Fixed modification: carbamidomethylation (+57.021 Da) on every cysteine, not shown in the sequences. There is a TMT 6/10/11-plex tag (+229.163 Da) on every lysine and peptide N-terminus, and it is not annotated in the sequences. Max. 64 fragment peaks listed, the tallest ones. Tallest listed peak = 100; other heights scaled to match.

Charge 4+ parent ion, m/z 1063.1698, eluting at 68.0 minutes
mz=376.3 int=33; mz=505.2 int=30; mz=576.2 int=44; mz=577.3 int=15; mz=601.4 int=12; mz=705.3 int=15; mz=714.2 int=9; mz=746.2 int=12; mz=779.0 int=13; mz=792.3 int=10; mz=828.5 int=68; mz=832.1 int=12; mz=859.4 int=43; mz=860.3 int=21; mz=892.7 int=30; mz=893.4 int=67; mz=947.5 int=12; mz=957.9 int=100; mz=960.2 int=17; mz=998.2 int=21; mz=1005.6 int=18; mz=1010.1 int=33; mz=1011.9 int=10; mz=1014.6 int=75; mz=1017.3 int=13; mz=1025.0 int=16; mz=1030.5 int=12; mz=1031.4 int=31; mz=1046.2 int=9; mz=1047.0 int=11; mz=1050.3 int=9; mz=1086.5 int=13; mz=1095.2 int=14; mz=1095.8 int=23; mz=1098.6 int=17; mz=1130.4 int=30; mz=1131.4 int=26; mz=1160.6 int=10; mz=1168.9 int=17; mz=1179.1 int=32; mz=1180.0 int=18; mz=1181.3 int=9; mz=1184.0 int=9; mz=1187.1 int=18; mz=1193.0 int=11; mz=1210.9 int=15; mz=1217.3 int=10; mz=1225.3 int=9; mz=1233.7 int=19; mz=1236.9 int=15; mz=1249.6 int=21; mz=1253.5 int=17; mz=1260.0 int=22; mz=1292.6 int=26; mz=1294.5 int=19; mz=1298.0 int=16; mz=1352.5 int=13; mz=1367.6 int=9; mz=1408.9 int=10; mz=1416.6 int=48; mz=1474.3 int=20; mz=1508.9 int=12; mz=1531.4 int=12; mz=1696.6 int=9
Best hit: MAGQEIPEEGREVEEFS(ph)EDDDEDDS(ph)DDSEAEK, 75%; or MAGQEIPEEGREVEEFS(ph)EDDDEDDSDDS(ph)EAEK, 20%; or MAGQEIPEEGREVEEFSEDDDEDDS(ph)DDS(ph)EAEK, 5%
These differ only in where the modification sits.
Source protein: WW domain-binding protein 11 (WBP11, Q9Y2W2) | Protein positions: 337-368 | Species: Homo sapiens | Measured neutral mass: 4248.650 Da
Marked peaks (best match):
376.3	y1 +K
505.2	y2 +E
576.2	y3 +A
705.3	y4 +E
792.3	y5 +S
947.5	y14²⁺
1011.9	y15²⁺ +E
1095.8	y16²⁺ +S(ph)
1233.7	y18²⁺ +EF
1298.0	y19²⁺ +E
1696.6	y26²⁺
746.2	b5
859.4	b6 +I
714.2	b11²⁺
779.0	b12²⁺ +E
828.5	b13²⁺ +V
957.9	b15²⁺ +EE
1031.4	b16²⁺ +F
1179.1	b18²⁺ +S(ph)E
1236.9	b19²⁺ +D
1294.5	b20²⁺ +D
1086.5	y16-H2O²⁺
1253.5	b10-H2O
1130.4	b18-H3PO4²⁺
1168.9	y17²⁺ or y27³⁺
1531.4	b24²⁺ or y11-NH3
577.3	y3 isotope
860.3	b6 isotope

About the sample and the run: Organism of origin: Homo sapiens. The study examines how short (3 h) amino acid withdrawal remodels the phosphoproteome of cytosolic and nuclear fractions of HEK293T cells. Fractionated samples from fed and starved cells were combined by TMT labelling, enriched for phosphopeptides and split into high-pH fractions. The sample: strain: HEK293T; material: cells; extract: phosphopeptide enrichment (Fe-NTA); fraction: 2. Digested with trypsin. Recorded with CID fragmentation (instrument: Orbitrap Fusion Lumos). MS2 resolution: low (0.5 m/z tolerance).